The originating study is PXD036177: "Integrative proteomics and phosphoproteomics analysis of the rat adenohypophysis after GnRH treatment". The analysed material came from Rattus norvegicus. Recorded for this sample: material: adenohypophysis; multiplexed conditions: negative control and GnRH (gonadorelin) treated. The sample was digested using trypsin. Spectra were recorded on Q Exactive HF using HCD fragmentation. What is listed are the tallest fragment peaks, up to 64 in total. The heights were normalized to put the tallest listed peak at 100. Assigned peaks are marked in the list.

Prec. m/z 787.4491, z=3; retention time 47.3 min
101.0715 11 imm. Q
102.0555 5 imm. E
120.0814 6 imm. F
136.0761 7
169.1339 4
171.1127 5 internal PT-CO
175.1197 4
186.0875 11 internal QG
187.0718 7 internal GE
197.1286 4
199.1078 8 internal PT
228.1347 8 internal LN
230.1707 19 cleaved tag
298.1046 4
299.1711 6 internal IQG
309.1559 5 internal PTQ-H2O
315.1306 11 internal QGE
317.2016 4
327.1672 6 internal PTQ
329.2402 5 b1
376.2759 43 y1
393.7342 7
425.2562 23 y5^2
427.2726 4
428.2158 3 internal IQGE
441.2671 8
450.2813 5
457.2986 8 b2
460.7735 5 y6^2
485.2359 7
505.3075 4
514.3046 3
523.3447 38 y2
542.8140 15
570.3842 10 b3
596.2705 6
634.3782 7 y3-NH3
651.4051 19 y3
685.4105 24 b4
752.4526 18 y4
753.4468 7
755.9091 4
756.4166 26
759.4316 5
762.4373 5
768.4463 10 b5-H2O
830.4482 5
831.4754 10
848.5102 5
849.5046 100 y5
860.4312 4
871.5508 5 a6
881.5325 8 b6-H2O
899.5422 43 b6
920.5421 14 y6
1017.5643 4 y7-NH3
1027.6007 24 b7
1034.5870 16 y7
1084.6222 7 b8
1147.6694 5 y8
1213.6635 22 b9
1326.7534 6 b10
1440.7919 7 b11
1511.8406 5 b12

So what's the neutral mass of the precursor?
In daltons, 2359.325, from (m/z − 1.00728) × 3.

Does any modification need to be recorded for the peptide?
Yes, the peptide carries a TMT 6/10/11-plex tag on the N-terminus and a TMT 6/10/11-plex tag on K17.

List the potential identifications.
[TMT6plex]-VQLDTIQGELNAPTQFK[TMT6plex]
How sure: 0.99

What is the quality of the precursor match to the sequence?
The mass error is +4.3 ppm, as the calculated m/z is 787.4457.

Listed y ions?
y1, y2, y3, y4, y5, y6, y7 and y8.

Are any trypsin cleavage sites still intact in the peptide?
No, none.

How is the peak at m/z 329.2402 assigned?
m/z 329.2402 is assigned as b1, that is, the first residue (V), charge 1+.